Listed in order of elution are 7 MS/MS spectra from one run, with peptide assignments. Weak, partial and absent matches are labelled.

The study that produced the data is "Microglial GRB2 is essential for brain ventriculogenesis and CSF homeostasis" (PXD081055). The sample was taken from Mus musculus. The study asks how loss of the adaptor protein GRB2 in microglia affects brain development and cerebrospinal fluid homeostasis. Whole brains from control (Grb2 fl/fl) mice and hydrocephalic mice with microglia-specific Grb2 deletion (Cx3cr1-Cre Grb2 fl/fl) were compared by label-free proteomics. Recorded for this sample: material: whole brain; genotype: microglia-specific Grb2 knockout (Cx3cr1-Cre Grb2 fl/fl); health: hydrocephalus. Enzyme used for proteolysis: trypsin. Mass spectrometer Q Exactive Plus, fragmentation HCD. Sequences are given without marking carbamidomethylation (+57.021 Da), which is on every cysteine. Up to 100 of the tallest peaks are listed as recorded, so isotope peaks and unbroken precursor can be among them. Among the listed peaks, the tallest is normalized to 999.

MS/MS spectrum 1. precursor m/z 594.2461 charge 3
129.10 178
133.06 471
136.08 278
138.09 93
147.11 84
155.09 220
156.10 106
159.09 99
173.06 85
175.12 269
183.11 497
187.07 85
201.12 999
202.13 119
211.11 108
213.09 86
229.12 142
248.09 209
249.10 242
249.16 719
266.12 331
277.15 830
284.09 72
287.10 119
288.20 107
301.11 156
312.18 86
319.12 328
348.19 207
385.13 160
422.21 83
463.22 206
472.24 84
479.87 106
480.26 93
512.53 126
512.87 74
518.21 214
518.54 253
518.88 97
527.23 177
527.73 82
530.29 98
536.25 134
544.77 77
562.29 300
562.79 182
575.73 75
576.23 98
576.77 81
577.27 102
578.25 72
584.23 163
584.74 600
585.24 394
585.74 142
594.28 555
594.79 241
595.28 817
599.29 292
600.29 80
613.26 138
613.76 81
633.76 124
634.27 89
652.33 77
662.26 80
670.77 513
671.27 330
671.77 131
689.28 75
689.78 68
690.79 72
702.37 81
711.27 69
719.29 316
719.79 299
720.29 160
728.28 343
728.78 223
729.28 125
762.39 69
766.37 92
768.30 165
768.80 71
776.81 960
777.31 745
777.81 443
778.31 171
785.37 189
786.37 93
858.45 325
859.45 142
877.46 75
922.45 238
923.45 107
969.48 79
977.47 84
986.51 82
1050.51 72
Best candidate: no confident match
Neutral mass: 1779.716 Da

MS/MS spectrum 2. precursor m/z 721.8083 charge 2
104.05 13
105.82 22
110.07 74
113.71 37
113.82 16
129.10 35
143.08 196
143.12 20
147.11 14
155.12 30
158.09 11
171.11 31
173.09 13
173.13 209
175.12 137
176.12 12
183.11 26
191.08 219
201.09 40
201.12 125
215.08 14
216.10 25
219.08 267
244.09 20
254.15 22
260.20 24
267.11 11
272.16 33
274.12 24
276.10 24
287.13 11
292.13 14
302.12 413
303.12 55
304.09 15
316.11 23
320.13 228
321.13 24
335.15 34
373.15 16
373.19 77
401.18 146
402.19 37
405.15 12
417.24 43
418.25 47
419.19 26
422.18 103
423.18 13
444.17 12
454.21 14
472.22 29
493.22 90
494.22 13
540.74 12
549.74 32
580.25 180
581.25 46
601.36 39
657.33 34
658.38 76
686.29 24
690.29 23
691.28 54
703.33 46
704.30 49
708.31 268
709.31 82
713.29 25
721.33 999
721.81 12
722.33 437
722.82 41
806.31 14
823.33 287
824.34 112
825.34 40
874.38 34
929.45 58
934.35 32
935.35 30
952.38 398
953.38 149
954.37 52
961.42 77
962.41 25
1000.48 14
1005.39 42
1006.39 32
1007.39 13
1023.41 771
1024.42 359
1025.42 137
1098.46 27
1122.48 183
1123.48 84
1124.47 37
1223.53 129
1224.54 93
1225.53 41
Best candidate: no peptide assigned
Neutral mass: 1441.602 Da

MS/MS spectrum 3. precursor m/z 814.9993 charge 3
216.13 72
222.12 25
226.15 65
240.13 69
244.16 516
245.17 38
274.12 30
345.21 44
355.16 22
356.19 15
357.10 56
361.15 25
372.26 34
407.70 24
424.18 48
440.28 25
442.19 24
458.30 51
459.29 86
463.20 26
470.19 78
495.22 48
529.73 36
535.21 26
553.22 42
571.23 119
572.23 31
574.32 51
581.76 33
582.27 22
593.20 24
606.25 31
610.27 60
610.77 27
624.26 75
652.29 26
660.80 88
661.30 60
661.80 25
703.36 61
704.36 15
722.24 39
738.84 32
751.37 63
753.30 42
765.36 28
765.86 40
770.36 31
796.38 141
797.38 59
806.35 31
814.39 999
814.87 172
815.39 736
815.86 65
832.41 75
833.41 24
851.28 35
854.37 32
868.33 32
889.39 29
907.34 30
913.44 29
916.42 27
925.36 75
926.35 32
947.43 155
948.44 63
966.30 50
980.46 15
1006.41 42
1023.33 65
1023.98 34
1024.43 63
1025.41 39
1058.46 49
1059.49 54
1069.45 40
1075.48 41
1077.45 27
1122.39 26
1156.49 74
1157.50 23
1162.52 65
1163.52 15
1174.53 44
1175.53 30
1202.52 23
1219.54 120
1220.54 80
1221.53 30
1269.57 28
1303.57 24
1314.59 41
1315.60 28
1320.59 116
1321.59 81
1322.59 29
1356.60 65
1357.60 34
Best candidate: none found
Neutral mass: 2441.976 Da

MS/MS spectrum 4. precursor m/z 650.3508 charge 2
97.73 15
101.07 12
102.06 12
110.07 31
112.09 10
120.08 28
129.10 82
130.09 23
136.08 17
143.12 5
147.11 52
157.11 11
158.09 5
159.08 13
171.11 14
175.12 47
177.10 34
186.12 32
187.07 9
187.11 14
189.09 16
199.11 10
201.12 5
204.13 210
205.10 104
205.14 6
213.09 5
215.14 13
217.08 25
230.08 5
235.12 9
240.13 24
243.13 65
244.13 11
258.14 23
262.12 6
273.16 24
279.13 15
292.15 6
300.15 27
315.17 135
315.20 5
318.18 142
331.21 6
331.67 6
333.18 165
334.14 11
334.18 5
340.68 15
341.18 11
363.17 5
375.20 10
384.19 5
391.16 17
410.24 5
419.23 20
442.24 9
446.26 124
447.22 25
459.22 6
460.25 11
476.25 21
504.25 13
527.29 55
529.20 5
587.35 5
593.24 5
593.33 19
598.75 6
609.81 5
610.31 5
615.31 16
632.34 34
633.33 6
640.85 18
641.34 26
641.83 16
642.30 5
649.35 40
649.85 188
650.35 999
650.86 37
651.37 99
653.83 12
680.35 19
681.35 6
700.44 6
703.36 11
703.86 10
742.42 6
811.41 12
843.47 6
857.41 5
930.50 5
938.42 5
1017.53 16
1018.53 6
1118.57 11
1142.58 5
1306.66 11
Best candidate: no confident match
Neutral mass: 1298.687 Da

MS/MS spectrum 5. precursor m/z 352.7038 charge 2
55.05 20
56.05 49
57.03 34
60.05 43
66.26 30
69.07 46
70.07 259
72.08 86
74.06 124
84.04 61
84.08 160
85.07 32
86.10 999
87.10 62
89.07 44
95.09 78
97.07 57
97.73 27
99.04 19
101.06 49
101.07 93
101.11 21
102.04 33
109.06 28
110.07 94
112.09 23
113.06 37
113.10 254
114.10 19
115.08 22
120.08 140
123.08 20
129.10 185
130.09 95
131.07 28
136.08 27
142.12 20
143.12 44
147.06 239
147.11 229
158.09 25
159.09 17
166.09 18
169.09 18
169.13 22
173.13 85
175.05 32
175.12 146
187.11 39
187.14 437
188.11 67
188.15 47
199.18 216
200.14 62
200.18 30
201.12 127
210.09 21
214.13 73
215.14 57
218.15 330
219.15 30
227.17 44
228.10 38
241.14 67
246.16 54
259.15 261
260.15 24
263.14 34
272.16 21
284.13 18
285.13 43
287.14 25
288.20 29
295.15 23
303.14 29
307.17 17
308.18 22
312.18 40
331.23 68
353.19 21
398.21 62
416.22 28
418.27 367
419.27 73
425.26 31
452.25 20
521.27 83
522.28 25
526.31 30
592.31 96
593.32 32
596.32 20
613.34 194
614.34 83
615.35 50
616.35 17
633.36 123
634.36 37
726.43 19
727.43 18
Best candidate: unknown
Neutral mass: 703.393 Da

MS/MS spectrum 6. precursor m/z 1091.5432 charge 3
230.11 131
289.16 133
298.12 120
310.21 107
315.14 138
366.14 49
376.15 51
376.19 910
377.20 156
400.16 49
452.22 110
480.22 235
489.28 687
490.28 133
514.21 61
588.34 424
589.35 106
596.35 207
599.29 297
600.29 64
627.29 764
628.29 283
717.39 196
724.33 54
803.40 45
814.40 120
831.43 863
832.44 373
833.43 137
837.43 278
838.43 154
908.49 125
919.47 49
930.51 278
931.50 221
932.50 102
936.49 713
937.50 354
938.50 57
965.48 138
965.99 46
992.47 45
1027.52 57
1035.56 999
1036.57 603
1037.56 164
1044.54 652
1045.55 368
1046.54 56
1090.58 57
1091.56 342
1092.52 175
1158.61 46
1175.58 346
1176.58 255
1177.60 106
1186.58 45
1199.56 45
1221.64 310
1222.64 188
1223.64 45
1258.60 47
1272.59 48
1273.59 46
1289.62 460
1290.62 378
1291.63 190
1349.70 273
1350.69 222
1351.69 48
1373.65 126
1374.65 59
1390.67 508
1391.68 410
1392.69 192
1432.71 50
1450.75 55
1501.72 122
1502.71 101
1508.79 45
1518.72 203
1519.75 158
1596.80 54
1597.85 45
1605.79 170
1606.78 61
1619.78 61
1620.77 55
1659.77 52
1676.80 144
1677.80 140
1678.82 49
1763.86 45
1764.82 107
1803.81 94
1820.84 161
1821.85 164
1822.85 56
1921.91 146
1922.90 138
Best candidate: unknown
Neutral mass: 3271.608 Da

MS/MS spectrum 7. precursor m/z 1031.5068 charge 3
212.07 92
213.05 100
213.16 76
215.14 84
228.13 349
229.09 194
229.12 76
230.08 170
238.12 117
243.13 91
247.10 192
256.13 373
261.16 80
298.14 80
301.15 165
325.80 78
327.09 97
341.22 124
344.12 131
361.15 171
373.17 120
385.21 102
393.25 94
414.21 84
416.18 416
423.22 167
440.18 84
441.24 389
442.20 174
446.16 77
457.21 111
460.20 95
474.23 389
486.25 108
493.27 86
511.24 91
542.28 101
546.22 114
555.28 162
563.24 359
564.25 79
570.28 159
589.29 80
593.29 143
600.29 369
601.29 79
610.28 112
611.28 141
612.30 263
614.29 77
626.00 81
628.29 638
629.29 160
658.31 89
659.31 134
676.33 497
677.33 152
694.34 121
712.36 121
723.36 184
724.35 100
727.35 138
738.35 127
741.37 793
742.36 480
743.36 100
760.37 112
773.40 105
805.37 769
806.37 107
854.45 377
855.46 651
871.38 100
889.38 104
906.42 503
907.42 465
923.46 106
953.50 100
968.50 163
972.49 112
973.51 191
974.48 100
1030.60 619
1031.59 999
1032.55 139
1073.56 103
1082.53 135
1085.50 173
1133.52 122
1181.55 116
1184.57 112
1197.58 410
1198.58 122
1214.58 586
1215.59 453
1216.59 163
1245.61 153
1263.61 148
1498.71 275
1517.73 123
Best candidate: unknown
Neutral mass: 3091.499 Da